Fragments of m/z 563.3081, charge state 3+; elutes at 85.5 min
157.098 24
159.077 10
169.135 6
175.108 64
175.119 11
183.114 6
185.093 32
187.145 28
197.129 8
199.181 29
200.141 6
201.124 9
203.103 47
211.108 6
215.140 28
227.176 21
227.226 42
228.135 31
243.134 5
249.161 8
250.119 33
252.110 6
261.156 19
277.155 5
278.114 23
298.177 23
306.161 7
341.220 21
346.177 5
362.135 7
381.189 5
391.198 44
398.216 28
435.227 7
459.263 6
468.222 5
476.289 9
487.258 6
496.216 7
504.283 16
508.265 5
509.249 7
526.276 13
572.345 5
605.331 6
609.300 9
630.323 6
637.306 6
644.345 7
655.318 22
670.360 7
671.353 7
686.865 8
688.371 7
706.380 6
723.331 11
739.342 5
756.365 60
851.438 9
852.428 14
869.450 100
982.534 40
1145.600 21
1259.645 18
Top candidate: TTLLNYILTEQHNK
Probability: 0.99
Modified residues: none; Calculated monoisotopic mass: 1686.8941 Da; Bonds covered: 11 of 13; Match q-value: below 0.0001; From protein: Zinc-regulated GTPase metalloprotein activator 1 (zng1, B0R0B1); Location: 38-51; Species: Danio rerio; Observed mass: 1686.902 Da; Order taken from the database: N13-K14
Annotation:
157.098 24 unassigned
159.077 10 unassigned
169.135 6 unassigned
175.108 64 a2
175.119 11 unassigned
183.114 6 unassigned
185.093 32 b2-H2O
187.145 28 internal TL-CO
197.129 8 internal TL-H2O
199.181 29 internal LL-CO
200.141 6 internal LN-CO
201.124 9 unassigned
203.103 47 b2
211.108 6 unassigned
215.140 28 internal TL
227.176 21 internal LL
227.226 42 unassigned
228.135 31 internal LN
243.134 5 unassigned
249.161 8 internal YI-CO
250.119 33 internal NY-CO
252.110 6 internal HN
261.156 19 y2
277.155 5 internal YI
278.114 23 internal NY
298.177 23 b3-H2O
306.161 7 unassigned
341.220 21 internal LLN
346.177 5 unassigned
362.135 7 unassigned
381.189 5 y3-NH3
391.198 44 internal LNY
398.216 28 y3
435.227 7 y7^2+
459.263 6 unassigned
468.222 5 unassigned
476.289 9 unassigned
487.258 6 unassigned
496.216 7 internal TEQH
504.283 16 internal LLNY
508.265 5 y4-H2O
509.249 7 y4-NH3
526.276 13 y4
572.345 5 unassigned
605.331 6 unassigned
609.300 9 unassigned
630.323 6 y10^2+
637.306 6 y5-H2O
644.345 7 unassigned
655.318 22 y5
670.360 7 unassigned
671.353 7 unassigned
686.865 8 y11^2+
688.371 7 b6-H2O
706.380 6 b6
723.331 11 unassigned
739.342 5 y6-NH3
756.365 60 y6
851.438 9 y7-H2O
852.428 14 y7-NH3
869.450 100 y7
982.534 40 y8
1145.600 21 y9
1259.645 18 y10

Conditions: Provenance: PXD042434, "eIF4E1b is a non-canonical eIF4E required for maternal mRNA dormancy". The sample was obtained from Danio rerio. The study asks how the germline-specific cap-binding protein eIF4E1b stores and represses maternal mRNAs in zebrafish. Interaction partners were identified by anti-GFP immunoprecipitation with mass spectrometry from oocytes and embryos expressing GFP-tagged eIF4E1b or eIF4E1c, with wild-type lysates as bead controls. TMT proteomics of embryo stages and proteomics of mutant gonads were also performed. Protease: trypsin. The method of fragmentation was HCD.